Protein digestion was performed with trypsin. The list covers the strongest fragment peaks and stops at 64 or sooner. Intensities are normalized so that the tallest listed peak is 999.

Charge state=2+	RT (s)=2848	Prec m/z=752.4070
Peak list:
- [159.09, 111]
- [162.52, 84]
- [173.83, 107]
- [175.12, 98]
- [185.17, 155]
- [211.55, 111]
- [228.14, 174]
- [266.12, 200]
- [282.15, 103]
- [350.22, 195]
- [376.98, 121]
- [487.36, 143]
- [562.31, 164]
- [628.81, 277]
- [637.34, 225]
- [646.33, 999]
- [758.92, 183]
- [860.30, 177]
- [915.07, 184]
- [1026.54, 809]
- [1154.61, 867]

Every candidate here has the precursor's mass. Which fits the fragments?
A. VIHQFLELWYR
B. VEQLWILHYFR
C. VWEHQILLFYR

A - VIHQFLELWYR. Matches (b and y ions) = 6 for A, 1 for B and 1 for C.

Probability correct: 98%
Peak labels: 159.09 is W immonium, 175.12 is y(1), 185.17 is a(2), 266.12 is HQ internal, 350.22 is b(3), 637.34 is y(4), 646.33 is y(9)^2, 1026.54 is y(7), 1154.61 is y(8)